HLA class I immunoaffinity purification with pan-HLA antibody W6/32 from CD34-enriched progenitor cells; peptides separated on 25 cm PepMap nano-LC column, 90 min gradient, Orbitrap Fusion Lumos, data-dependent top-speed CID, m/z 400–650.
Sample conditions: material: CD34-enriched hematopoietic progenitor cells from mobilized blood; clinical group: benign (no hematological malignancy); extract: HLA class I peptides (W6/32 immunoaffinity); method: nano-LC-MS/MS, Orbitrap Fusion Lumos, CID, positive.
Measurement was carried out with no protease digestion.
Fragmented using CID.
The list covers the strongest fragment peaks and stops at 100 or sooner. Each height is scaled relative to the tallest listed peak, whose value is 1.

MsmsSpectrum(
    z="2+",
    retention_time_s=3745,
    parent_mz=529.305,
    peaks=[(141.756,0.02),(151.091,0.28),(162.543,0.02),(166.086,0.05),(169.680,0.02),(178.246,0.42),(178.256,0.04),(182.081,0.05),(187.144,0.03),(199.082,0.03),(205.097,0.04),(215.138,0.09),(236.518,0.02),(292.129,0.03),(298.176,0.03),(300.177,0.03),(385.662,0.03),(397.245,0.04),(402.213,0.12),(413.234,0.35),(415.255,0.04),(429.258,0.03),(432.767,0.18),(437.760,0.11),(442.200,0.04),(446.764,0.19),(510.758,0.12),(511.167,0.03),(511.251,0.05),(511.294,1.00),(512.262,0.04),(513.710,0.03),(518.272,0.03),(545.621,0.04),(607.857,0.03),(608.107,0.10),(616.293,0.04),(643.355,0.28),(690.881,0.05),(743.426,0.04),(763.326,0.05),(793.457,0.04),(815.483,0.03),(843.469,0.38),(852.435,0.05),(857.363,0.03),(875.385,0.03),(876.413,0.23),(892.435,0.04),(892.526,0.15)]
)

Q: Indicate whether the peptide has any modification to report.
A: No modification to report.

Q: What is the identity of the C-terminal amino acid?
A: Phenylalanine, i.e. F.

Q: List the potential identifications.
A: {"ITTVIQHVF": "99%"}

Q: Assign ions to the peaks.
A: y1 (166.086), a2 (187.144), b2 (215.138), b3-H2O (298.176), b4-H2O (397.245), y3 (402.213), y7-H2O^2+ (413.234), b4 (415.255), b8-H2O^2+ (437.760), b8^2+ (446.764), y4-H2O (512.262), y5 (643.355), b7 (793.457), y7 (843.469), b8 (892.526)

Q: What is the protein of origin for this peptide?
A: Centromere protein H (CENPH, Q9H3R5), residues 208 to 216.

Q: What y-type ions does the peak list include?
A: y1, y3, y5 and y7.

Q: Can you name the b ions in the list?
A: b2, b4, b7 and b8.